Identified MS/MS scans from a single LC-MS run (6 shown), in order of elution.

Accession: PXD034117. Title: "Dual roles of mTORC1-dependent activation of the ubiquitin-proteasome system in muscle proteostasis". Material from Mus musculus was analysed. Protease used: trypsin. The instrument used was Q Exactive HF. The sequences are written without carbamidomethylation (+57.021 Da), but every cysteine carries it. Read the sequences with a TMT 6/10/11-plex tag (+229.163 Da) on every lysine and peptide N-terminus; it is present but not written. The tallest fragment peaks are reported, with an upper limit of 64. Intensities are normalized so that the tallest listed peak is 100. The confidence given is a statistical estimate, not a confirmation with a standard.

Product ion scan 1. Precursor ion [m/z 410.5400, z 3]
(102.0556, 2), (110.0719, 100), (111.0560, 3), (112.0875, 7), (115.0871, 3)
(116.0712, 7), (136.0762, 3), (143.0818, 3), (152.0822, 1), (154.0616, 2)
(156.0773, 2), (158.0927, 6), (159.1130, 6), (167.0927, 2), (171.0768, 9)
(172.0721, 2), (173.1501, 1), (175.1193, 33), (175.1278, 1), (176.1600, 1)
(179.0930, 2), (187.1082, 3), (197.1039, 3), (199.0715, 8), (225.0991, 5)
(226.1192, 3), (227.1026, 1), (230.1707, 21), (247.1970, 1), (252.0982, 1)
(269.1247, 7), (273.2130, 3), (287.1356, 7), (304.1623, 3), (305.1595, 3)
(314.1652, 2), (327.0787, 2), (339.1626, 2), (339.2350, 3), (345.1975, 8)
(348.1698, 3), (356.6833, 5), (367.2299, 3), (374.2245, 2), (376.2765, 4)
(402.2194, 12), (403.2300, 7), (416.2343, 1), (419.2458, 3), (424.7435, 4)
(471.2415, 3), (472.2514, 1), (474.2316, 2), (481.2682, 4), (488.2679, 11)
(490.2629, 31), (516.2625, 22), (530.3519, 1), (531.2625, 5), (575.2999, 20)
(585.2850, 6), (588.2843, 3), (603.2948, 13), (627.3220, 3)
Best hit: DGNSHSVER - probable
Precursor mass error: -1.4 ppm; Intensity explained: 75%; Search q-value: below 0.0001; Protein: Pre-B-cell leukemia transcription factor-interacting protein 1 (Pbxip1, Q3TVI8); Residues: 545-553
Fragment matches: 102.0556 -> Imm-E; 110.0719 -> Imm-H; 112.0875 -> Imm-R-NH3; 158.0927 -> y1-NH3; 159.1130 -> int SV-CO; 172.0721 -> int GN; 175.1193 -> y1; 187.1082 -> int SV; 197.1039 -> int SH-CO; 225.0991 -> int SH; 230.1707 -> intact tag; 287.1356 -> y2-NH3; 304.1623 -> y2; 305.1595 -> y5-H2O²⁺; 314.1652 -> y5²⁺; 345.1975 -> b1; 374.2245 -> a2; 402.2194 -> b2; 403.2300 -> y3; 472.2514 -> y4-H2O; 488.2679 -> a3; 490.2629 -> y4; 516.2625 -> b3; 575.2999 -> a4; 585.2850 -> b4-H2O; 603.2948 -> b4; 627.3220 -> y5

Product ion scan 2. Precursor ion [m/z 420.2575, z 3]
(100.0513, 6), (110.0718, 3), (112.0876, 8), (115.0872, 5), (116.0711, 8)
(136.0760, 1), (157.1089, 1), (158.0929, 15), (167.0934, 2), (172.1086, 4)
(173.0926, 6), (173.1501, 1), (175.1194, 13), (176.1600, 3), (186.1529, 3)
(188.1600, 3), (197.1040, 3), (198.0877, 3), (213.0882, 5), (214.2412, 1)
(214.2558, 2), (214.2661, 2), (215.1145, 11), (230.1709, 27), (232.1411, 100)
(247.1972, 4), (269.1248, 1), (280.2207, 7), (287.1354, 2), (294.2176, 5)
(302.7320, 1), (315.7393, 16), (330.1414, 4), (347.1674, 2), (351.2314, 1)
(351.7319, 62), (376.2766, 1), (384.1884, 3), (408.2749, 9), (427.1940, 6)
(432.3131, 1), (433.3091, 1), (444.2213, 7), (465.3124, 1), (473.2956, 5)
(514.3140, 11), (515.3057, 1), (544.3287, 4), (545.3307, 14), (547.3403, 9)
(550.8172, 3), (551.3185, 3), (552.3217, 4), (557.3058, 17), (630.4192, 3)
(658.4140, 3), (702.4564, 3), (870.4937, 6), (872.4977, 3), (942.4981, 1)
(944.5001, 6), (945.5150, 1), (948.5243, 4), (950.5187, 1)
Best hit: KDLPDGR - secure
Precursor mass error: +4.8 ppm; Intensity explained: 64%; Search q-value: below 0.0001; Protein: Titin (Ttn, A2ASS6); Residues: 26431-26437
Fragment matches: 112.0876 -> Imm-R-NH3; 157.1089 -> y1-H2O; 158.0929 -> y1-NH3; 175.1194 -> y1; 213.0882 -> int PD; 215.1145 -> y2-NH3; 230.1709 -> intact tag; 232.1411 -> y2; 294.2176 -> b1²⁺; 330.1414 -> y3-NH3; 347.1674 -> y3; 351.7319 -> b2²⁺; 408.2749 -> b3²⁺; 427.1940 -> y4-NH3; 444.2213 -> y4; 514.3140 -> b5²⁺; 557.3058 -> y5; 702.4564 -> b2

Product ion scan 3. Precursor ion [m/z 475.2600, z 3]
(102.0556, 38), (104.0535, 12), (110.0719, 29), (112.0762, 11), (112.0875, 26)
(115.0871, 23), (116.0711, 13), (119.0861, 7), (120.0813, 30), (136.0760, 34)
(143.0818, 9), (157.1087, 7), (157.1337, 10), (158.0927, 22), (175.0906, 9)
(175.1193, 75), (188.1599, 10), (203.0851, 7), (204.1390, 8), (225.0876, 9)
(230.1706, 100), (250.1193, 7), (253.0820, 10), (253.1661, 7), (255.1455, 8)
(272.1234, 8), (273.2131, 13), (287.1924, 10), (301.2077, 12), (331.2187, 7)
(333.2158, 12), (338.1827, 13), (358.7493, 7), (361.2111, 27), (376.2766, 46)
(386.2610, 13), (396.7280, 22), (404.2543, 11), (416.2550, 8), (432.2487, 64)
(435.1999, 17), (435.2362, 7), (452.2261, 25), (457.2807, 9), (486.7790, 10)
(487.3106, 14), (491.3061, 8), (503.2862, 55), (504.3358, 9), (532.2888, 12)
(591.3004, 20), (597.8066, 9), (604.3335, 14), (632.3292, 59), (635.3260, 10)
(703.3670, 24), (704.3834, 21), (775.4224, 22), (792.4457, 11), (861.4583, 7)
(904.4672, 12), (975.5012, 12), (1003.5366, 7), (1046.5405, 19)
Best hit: MAAEALRNYR - probable
Precursor mass error: -1.6 ppm; Intensity explained: 69%; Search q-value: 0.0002
Fragment matches: 102.0556 -> Imm-E; 104.0535 -> Imm-M; 112.0875 -> Imm-R-NH3; 115.0871 -> int AA-CO; 136.0760 -> Imm-Y; 143.0818 -> int AA; 157.1087 -> y1-H2O; 158.0927 -> y1-NH3; 175.1193 -> y1; 230.1706 -> intact tag; 272.1234 -> int AAE; 333.2158 -> a1; 338.1827 -> y2; 361.2111 -> b1; 396.7280 -> y6²⁺; 404.2543 -> a2; 432.2487 -> b2; 435.1999 -> y3-NH3; 452.2261 -> y3; 486.7790 -> b7²⁺; 503.2862 -> b3; 532.2888 -> y9²⁺; 591.3004 -> y4-NH3; 604.3335 -> a4; 632.3292 -> b4; 703.3670 -> b5; 704.3834 -> y5-NH3; 775.4224 -> y6-NH3; 792.4457 -> y6; 904.4672 -> y7-NH3; 975.5012 -> y8-NH3; 1046.5405 -> y9-NH3

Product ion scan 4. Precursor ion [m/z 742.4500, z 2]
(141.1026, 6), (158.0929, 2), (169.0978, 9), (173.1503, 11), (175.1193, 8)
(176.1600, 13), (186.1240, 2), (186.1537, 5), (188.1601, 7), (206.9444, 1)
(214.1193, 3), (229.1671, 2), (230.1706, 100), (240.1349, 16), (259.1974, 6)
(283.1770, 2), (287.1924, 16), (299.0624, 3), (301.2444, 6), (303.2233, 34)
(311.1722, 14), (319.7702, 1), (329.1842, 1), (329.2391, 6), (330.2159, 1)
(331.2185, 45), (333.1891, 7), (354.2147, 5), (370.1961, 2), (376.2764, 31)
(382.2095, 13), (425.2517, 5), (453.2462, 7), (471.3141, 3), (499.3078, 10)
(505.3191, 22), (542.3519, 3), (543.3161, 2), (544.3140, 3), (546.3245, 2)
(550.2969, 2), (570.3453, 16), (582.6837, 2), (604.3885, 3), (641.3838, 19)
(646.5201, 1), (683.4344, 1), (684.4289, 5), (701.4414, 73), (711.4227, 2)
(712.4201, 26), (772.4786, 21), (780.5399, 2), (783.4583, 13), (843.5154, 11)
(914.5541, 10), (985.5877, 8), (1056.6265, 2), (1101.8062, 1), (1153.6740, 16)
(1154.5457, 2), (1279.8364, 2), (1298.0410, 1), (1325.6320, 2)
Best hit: TPAAAAAPVEK - secure
Precursor mass error: +2.9 ppm; Intensity explained: 80%; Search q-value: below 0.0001; Protein: CAP-Gly domain-containing linker protein 1 (Clip1, Q922J3); Residues: 25-35
Fragment matches: 141.1026 -> int PA-CO; 169.0978 -> int PA; 214.1193 -> int AAA; 230.1706 -> intact tag; 240.1349 -> int PAA; 303.2233 -> a1; 311.1722 -> int PAAA; 331.2185 -> b1; 376.2764 -> y1; 382.2095 -> int PAAAA; 453.2462 -> int PAAAAA; 471.3141 -> a3; 499.3078 -> b3; 505.3191 -> y2; 542.3519 -> a4; 570.3453 -> b4; 604.3885 -> y3; 641.3838 -> b5; 683.4344 -> y4-H2O; 684.4289 -> a6; 701.4414 -> y4; 712.4201 -> b6; 772.4786 -> y5; 783.4583 -> b7; 843.5154 -> y6; 914.5541 -> y7; 985.5877 -> y8; 1056.6265 -> y9; 1153.6740 -> y10

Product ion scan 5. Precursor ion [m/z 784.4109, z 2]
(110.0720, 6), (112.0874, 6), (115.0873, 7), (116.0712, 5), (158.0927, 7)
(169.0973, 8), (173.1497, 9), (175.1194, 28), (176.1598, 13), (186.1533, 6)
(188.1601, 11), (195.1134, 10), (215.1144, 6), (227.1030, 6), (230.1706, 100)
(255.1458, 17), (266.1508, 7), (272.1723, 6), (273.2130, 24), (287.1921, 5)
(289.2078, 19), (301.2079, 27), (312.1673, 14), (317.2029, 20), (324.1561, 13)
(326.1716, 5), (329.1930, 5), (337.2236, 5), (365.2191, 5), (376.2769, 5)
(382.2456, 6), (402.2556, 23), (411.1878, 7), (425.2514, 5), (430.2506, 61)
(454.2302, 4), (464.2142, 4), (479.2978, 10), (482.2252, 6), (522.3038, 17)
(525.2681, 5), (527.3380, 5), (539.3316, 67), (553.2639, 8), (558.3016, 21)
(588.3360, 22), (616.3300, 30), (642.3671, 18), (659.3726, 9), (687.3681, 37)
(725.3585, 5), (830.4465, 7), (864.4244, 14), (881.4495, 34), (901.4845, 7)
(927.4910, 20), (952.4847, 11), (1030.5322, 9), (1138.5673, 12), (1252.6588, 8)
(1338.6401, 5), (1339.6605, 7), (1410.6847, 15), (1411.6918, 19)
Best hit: AEWAPPESAAGPR - secure
Precursor mass error: +5.0 ppm; Intensity explained: 61%; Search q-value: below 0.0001; Protein: Xaa-Arg dipeptidase (Pm20d2, A3KG59); Residues: 88-100
Fragment matches: 112.0874 -> Imm-R-NH3; 158.0927 -> y1-NH3; 169.0973 -> int AP; 175.1194 -> y1; 195.1134 -> int PP; 227.1030 -> int PE; 230.1706 -> intact tag; 255.1458 -> y2-NH3; 266.1508 -> int APP; 272.1723 -> y2; 273.2130 -> a1; 301.2079 -> b1; 312.1673 -> y3-NH3; 324.1561 -> int PPE; 329.1930 -> y3; 402.2556 -> a2; 411.1878 -> int PPES; 430.2506 -> b2; 482.2252 -> int PPESA; 553.2639 -> int PPESAA; 558.3016 -> y6; 588.3360 -> a3; 616.3300 -> b3; 659.3726 -> a4; 687.3681 -> b4; 864.4244 -> y9-NH3; 881.4495 -> y9; 952.4847 -> y10; 1138.5673 -> y11

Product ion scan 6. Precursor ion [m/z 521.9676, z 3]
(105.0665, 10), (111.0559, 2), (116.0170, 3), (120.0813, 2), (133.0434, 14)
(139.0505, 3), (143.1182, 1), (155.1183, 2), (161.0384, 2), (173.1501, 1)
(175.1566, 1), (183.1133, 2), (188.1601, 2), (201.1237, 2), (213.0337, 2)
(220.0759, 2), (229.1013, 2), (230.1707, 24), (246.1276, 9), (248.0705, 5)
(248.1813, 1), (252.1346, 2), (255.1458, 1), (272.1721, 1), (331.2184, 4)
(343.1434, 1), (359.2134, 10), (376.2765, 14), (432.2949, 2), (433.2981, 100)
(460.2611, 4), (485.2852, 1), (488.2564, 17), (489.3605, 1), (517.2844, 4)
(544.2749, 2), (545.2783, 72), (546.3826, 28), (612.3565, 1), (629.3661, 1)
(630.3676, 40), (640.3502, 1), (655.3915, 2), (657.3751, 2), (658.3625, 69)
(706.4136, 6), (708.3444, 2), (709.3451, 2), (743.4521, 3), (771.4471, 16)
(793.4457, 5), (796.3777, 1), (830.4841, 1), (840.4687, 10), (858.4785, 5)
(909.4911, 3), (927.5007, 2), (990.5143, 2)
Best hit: EEGILSCIGK - secure
Precursor mass error: +4.2 ppm; Intensity explained: 86%; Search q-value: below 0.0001; Protein: Titin (Ttn, A2ASS6); Residues: 34892-34901
Fragment matches: 133.0434 -> Imm-C(cam); 183.1133 -> int LS-H2O; 201.1237 -> int LS; 220.0759 -> int SC-CO; 230.1707 -> intact tag; 248.0705 -> int SC; 331.2184 -> a1; 359.2134 -> b1; 376.2765 -> y1; 433.2981 -> y2; 460.2611 -> a2; 488.2564 -> b2; 517.2844 -> a3; 545.2783 -> b3; 546.3826 -> y3; 630.3676 -> a4; 640.3502 -> b4-H2O; 658.3625 -> b4; 706.4136 -> y4; 743.4521 -> a5; 771.4471 -> b5; 793.4457 -> y5; 830.4841 -> a6; 840.4687 -> b6-H2O; 858.4785 -> b6